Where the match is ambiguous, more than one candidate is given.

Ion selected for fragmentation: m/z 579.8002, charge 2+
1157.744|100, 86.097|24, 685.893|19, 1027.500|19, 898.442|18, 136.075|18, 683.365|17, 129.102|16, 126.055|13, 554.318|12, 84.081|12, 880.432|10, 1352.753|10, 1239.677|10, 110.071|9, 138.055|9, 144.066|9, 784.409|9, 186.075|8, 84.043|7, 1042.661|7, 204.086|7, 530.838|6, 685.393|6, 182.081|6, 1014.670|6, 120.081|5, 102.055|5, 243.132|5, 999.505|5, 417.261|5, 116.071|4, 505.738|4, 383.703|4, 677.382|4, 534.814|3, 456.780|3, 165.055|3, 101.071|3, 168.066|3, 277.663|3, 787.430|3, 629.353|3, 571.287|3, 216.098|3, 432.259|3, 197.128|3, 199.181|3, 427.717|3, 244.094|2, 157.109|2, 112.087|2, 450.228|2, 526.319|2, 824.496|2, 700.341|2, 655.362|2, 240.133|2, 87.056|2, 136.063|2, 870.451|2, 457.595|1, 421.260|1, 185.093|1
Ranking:
* RFLHETNEI (98%)
Modifications: none
Monoisotopic mass: 1157.5829 Da
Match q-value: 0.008
Protein match: Intraflagellar transport protein 172 homolog (IFT172, Q9UG01)
Taxon: Homo sapiens
Measured neutral mass: 1157.586 Da
Stretches of unproven order: R1-L3
Ion assignments:
| m/z | ion |
|---|---|
| 86.097 | imm. L/I |
| 1027.500 | b(8) |
| 898.442 | b(7) |
| 683.365 | b(5) |
| 554.318 | b(4) |
| 880.432 | b(7)-H2O |
| 110.071 | imm. H |
| 784.409 | b(6) |
| 120.081 | imm. F |
| 102.055 | imm. E |
| 243.132 | y(2)-H2O |
| 999.505 | a(8) |
| 417.261 | b(3) |
| 505.738 | b(8)-NH3 2+ |
| 383.703 | b(6)-H2O 2+ |
| 277.663 | b(4) 2+ |
| 571.287 | precursor-NH3 2+ |
| 112.087 | imm. R-NH3 |
| 87.056 | imm. N |

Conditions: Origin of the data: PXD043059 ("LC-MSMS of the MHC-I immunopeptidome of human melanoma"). The sample analysed here came from Homo sapiens. Sample details: extract: MHC class I immunoprecipitated peptides. Proteolytic digestion was not part of the sample preparation. Run on orbitrap.